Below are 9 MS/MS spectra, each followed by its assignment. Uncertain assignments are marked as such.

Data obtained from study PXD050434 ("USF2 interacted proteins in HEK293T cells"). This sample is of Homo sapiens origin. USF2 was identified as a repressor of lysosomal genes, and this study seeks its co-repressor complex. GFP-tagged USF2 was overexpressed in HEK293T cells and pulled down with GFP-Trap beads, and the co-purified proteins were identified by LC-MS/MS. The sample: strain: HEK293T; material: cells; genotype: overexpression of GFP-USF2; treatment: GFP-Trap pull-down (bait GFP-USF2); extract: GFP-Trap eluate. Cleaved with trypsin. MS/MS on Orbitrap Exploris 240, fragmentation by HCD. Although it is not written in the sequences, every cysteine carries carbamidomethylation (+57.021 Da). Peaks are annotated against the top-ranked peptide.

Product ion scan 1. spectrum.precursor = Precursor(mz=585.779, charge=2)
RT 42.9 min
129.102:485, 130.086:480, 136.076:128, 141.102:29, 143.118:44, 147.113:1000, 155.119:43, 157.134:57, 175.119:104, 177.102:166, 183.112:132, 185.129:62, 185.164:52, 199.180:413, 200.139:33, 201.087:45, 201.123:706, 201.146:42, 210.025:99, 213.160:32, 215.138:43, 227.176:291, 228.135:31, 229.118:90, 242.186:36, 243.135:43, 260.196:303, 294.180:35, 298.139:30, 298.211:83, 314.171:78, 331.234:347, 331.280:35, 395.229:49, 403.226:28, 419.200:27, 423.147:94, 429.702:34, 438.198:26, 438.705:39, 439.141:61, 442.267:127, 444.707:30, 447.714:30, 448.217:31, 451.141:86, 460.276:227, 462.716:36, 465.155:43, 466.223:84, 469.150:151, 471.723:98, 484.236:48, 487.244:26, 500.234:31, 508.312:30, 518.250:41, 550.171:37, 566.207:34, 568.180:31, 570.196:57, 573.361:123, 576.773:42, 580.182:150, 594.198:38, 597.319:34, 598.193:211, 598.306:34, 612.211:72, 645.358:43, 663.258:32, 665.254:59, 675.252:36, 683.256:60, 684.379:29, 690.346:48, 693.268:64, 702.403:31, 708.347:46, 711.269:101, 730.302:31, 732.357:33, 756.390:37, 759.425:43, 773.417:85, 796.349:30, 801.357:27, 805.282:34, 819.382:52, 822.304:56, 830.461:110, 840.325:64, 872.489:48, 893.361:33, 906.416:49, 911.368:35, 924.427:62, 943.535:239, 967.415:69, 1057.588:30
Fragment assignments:
* 147.113 = y1+ +K
* 260.196 = y2+ +L
* 331.234 = y3+ +A
* 460.276 = y4+ +E
* 573.361 = y5+ +L
* 702.403 = y6+ +E
* 471.723 = y8++ +SE[Cation:Al]
* 229.118 = b2+ +DL
* 469.150 = b4+ +SE[Cation:Al]
* 598.193 = b5+ +E
* 840.325 = b7+ +LE
* 129.102 = y1-H2O+
* 130.086 = y1-NH3+
* 242.186 = y2-H2O+
* 442.267 = y4-H2O+
* 419.200 = y7-H2O++
* 924.427 = y8-H2O+
* 462.716 = y8-H2O++
* 298.139 = b3-H2O+
* 451.141 = b4-H2O+
* 580.182 = b5-H2O+
* 693.268 = b6-H2O+
* 822.304 = b7-H2O+
* 201.123 = a2+
* 570.196 = a5+
* 576.773 = parent-H2O++
* 157.134 = int(AL-CO)
* 185.129 = int(AL)
* 201.087 = int(EA)
* 215.138 = int(EL-CO)
* 243.135 = int(EL)
* 314.171 = int(LEA)
Likeliest peptide: DLSEELEALK plus an aluminium ion in place of three protons (+23.958 Da), site not determined
Estimated probability: 90%
Alternatives: n/a

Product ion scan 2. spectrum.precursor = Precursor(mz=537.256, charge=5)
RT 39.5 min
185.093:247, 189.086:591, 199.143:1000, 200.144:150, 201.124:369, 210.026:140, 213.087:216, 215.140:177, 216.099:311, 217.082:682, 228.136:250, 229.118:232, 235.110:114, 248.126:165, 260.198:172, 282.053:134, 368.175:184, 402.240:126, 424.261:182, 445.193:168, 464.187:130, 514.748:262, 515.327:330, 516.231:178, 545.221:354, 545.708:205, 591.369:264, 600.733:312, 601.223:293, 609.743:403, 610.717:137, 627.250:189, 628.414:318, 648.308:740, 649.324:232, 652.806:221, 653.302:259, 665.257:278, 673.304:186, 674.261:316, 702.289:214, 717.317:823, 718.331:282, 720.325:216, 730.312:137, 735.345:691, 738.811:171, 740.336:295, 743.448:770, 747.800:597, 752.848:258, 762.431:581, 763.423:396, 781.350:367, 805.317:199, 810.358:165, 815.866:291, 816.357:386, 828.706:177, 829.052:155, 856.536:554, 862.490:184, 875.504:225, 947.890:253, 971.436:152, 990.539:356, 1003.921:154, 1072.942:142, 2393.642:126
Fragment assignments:
* 260.198 = y2+ +LK
* 648.308 = y6+
* 735.345 = y7+ +S
* 368.175 = y7++
* 609.743 = y12++
* 674.261 = y13++ +E
* 747.800 = y14++ +F
* 805.317 = y15++ +D
* 1003.921 = y19++
* 828.706 = y24+++
* 199.143 = b2+ +VV
* 718.331 = y7-NH3+
* 600.733 = y12-H2O++
* 601.223 = y12-NH3++
* 665.257 = y13-H2O++
* 216.099 = int(AGS)
* 228.136 = int(VAG)
* 200.144 = b2+ M+1
Likeliest peptide: VVAGVLHLGNIDFEEAGSTSGGCNLK + a calcium ion in place of two protons (+37.947 Da) (site open)
Estimated probability: 40%
Alternatives: something else (prob. 60%)

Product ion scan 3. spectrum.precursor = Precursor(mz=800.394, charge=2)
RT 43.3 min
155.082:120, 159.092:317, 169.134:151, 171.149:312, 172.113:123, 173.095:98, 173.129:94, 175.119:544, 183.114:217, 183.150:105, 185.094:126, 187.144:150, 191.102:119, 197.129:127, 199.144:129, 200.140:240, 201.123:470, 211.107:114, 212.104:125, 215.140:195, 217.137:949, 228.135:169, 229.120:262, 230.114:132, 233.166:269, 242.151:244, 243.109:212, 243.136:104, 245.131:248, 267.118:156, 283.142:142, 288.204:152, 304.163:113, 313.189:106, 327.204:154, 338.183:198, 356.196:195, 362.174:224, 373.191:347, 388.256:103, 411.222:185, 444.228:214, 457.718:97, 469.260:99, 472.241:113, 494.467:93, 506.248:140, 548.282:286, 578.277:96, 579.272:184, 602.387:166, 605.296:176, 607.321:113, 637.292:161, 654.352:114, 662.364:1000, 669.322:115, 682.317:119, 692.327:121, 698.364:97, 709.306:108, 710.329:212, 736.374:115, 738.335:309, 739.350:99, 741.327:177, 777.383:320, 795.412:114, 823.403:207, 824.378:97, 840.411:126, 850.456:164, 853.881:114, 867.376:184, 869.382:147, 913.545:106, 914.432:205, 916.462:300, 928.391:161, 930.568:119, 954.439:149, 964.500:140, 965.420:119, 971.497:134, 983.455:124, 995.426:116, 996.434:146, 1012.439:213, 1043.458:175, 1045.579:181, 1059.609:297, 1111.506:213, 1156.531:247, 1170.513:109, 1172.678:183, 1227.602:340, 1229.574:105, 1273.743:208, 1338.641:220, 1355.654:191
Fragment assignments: no assignments
Likeliest peptide: not identified

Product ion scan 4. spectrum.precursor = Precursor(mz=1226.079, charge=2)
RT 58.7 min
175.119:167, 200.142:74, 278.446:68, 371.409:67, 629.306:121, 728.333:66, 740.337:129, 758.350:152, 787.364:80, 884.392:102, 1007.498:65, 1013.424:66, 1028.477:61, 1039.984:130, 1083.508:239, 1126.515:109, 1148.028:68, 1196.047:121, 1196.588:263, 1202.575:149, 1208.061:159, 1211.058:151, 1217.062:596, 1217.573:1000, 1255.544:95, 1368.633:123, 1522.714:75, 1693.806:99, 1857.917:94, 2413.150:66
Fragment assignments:
* 175.119 = y1+ +R
* 629.306 = y5+
* 758.350 = y6+ +E
* 1083.508 = y9+ +PVE
* 1196.588 = y10+ +I
* 884.392 = b8+
* 1013.424 = b9+ +E
* 1126.515 = b10+ +L
* 1255.544 = b11+ +E
* 1368.633 = b12+ +I
* 1693.806 = b15+ +PVE
* 740.337 = y6-H2O+
* 1217.062 = parent-H2O++
* 1217.573 = parent-NH3++
Likeliest peptide: SGVEVLFNELEIPVEEYSFGR + a potassium ion in place of a proton (+37.956 Da) (site open)
Estimated probability: 40%
Alternatives: something else (prob. 60%)

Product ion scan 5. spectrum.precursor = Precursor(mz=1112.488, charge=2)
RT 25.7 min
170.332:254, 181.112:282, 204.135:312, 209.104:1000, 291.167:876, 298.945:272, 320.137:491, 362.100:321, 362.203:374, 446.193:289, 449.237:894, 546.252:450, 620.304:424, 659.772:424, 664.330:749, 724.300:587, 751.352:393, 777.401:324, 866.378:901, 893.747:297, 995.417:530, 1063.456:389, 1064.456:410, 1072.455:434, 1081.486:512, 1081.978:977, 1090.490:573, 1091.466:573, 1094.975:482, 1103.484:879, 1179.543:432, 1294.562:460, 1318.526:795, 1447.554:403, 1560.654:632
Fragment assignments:
* 204.135 = y2+ +GK
* 291.167 = y3+ +S
* 362.203 = y4+ +A
* 449.237 = y5+ +S
* 664.330 = y7+ +TN
* 777.401 = y8+ +I
* 209.104 = b2+ +HA
* 751.352 = b6+
* 866.378 = b7+ +D
* 995.417 = b8+ +E
* 1179.543 = b10+ +LA
* 1318.526 = b11+ +D[Cation:Al]
* 659.772 = b11++
* 1447.554 = b12+ +E
* 724.300 = b12++
* 1560.654 = b13+ +I
* 546.252 = y6-NH3+
* 320.137 = b3-H2O+
* 1090.490 = b9-H2O+
* 1091.466 = b9-NH3+
* 181.112 = a2+
* 1103.484 = parent-H2O++
Likeliest peptide: HAEQERDELADEITNSASGK with an aluminium ion in place of three protons (+23.958 Da); the site is not settled
Estimated probability: 90%
Alternatives: n/a

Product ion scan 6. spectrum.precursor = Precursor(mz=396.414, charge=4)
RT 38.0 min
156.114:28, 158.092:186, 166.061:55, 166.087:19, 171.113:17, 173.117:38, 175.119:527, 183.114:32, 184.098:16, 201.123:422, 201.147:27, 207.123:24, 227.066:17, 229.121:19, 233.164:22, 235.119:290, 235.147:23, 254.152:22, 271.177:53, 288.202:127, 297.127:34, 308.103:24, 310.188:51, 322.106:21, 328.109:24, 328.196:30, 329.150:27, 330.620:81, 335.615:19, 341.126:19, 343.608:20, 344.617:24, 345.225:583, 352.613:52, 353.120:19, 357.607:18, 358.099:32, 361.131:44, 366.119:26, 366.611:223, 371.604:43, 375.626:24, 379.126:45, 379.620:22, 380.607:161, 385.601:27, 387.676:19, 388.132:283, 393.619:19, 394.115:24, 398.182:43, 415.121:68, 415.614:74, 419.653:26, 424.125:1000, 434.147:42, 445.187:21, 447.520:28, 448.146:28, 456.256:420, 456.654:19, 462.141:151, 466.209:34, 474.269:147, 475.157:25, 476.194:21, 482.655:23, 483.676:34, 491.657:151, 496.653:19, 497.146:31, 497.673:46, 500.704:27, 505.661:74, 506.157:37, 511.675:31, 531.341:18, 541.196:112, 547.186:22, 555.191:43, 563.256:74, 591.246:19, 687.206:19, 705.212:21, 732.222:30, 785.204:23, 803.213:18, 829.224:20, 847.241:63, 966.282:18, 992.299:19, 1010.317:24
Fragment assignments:
* 175.119 = y1+ +R
* 288.202 = y2+ +L
* 345.225 = y3+ +G
* 173.117 = y3++
* 474.269 = y4+ +E
* 591.246 = y9++
* 732.222 = b6+
* 847.241 = b7+ +D
* 1010.317 = b8+ +Y
* 158.092 = y1-NH3+
* 271.177 = y2-NH3+
* 328.196 = y3-NH3+
* 456.256 = y4-H2O+
* 229.121 = y4-NH3++
* 500.704 = y8-H2O++
* 227.066 = b2-NH3+
* 829.224 = b7-H2O+
* 992.299 = b8-H2O+
Likeliest peptide: DQGTYEDYVEGLR, carrying a calcium ion in place of two protons (+37.947 Da) at an undetermined site
Estimated probability: 90%
Alternatives: n/a

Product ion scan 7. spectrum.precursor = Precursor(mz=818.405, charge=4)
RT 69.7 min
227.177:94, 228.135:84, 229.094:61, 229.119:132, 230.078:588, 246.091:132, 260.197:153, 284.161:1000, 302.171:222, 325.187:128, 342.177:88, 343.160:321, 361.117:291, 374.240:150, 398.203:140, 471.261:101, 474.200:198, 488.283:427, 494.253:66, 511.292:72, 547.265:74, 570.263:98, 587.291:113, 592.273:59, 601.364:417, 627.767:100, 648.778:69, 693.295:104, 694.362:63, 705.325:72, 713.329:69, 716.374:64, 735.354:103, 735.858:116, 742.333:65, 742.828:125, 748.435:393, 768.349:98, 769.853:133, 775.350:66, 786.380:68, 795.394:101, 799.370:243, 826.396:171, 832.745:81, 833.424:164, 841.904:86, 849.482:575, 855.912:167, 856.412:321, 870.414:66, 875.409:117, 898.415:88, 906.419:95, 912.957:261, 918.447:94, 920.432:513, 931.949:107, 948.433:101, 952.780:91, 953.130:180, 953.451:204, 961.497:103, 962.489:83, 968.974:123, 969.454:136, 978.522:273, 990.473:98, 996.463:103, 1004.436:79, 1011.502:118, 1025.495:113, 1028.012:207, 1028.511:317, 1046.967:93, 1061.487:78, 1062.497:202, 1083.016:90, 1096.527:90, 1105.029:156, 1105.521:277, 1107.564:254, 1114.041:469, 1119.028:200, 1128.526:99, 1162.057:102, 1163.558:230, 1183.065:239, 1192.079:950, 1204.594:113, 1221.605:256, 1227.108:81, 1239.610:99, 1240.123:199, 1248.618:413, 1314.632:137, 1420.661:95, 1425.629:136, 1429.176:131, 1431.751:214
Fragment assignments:
* 260.197 = y2+ +LK
* 374.240 = y3+ +N
* 488.283 = y4+ +N
* 601.364 = y5+ +I
* 748.435 = y6+ +F
* 849.482 = y7+ +T
* 978.522 = y8+ +E
* 1107.564 = y9+ +E
* 1221.605 = y10+ +N
* 1431.751 = y12+ +PL
* 716.374 = y12++
* 856.412 = y14++ +LE[Cation:Ca]
* 912.957 = y15++ +L
* 962.489 = y16++ +V
* 1028.012 = y17++ +M
* 1114.041 = y19++ +GD
* 1163.558 = y20++ +V
* 1192.079 = y21++ +G
* 1248.618 = y22++ +I
* 302.171 = b3+ +TSL
* 471.261 = y4-NH3+
* 961.497 = y8-NH3+
* 1204.594 = y10-NH3+
* 1105.029 = y19-H2O++
* 1105.521 = y19-NH3++
* 1183.065 = y21-H2O++
* 1239.610 = y22-H2O++
* 1240.123 = y22-NH3++
* 284.161 = b3-H2O+
* 227.177 = int(LL)
* 228.135 = int(LN)
* 229.094 = int(NN)
* 229.119 = int(LD)
* 230.078 = int(DN)
* 246.091 = int(NM)
* 325.187 = int(PLN)
* 342.177 = int(INN)
* 343.160 = int(LDN)
* 361.117 = int(DNM)
* 474.200 = int(LDNM)
* 1028.511 = y17++ M+1
Likeliest peptide: TSLLDNMIGVGDMVLLEPLNEETFINNLK + a calcium ion in place of two protons (+37.947 Da) (site open)
Estimated probability: 90%
Alternatives: n/a

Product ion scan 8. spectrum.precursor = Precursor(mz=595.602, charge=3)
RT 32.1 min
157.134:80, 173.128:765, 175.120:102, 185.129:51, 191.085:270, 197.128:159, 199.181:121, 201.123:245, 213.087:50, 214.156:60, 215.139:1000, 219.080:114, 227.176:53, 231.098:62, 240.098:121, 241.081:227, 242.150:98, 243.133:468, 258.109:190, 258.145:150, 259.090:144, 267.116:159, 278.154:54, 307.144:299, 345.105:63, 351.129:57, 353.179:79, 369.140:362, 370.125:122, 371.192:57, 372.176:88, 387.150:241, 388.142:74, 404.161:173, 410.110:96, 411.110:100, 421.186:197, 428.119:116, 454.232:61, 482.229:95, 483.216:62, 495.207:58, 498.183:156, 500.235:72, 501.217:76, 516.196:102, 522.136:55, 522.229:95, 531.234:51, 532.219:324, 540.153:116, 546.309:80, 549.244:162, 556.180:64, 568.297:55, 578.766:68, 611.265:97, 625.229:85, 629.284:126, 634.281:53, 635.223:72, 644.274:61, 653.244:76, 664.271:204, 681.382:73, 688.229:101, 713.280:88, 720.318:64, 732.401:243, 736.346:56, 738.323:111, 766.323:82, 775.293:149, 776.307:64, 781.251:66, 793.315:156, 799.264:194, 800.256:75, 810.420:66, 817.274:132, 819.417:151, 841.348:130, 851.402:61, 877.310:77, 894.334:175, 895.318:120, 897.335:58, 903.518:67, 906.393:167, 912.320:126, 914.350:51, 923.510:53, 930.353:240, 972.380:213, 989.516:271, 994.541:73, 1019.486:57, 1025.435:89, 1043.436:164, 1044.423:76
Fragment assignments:
* 307.144 = y2+ +CK
* 421.186 = y3+ +N
* 549.244 = y4+ +Q
* 664.271 = y5+ +D
* 817.274 = y6+ +E[Cation:Al]
* 930.353 = y7+ +L
* 1043.436 = y8+ +I
* 522.229 = y8++
* 578.766 = y9++ +I
* 243.133 = b2+ +LE
* 372.176 = b3+ +E
* 501.217 = b4+ +E
* 629.284 = b5+ +Q
* 404.161 = y3-NH3+
* 531.234 = y4-H2O+
* 532.219 = y4-NH3+
* 799.264 = y6-H2O+
* 800.256 = y6-NH3+
* 1025.435 = y8-H2O+
* 634.281 = y10-NH3++
* 611.265 = b5-H2O+
* 215.139 = a2+
* 353.179 = int(EQI-H2O)
* 369.140 = int(EEQ-H2O)
* 371.192 = int(EQI)
* 387.150 = int(EEQ)
* 500.235 = int(EEQI)
* 516.196 = int(EEEQ)
Likeliest peptide: LEEEQIILEDQNCK with an aluminium ion in place of three protons (+23.958 Da) (unlocalised)
Estimated probability: 90%
Alternatives: n/a

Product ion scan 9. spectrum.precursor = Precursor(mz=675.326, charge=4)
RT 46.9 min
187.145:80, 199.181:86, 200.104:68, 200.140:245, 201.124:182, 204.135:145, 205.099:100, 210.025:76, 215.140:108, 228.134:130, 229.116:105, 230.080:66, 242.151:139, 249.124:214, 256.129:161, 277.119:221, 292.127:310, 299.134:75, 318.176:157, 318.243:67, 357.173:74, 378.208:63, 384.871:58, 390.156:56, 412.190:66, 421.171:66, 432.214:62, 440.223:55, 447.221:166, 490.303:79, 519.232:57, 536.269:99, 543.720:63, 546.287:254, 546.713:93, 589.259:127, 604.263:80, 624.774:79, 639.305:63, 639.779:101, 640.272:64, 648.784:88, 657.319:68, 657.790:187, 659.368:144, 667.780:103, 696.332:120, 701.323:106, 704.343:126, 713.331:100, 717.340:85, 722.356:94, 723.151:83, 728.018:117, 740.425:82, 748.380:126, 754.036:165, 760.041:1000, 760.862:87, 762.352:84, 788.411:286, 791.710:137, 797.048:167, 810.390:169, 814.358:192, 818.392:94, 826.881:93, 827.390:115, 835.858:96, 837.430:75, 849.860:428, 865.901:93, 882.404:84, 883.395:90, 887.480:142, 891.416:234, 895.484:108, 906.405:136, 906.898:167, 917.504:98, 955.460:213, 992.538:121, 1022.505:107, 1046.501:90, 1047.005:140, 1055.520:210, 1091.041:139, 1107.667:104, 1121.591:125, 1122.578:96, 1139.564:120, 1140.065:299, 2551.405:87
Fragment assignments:
* 204.135 = y2+ +GK
* 318.176 = y3+ +N
* 447.221 = y4+ +E
* 546.287 = y5+ +V
* 659.368 = y6+ +L
* 788.411 = y7+ +E
* 887.480 = y8+ +V
* 762.352 = y14++
* 826.881 = y15++ +E
* 891.416 = y16++ +E
* 955.460 = y17++ +K
* 1055.520 = y19++ +SL
* 1091.041 = y20++ +A
* 1139.564 = y21++ +P
* 760.041 = y21+++
* 292.127 = b3+ +SGF
* 421.171 = b4+ +E
* 589.259 = b6+ +PA
* 1046.501 = b10+
* 814.358 = b15++
* 849.860 = b16++ +A
* 906.405 = b17++ +I
* 882.404 = y16-H2O++
* 1047.005 = y19-NH3++
* 657.319 = b13-H2O++
* 201.124 = int(SL)
* 205.099 = int(GF)
* 229.116 = int(EV)
* 249.124 = int(FE-CO)
* 256.129 = int(PAS)
* 277.119 = int(FE)
* 827.390 = y15++ M+1
* 1140.065 = y21++ M+1
Likeliest peptide: SGFEPASLKEEVGEEAIVELVENGK + a calcium ion in place of two protons (+37.947 Da) (site open)
Estimated probability: 90%
Alternatives: n/a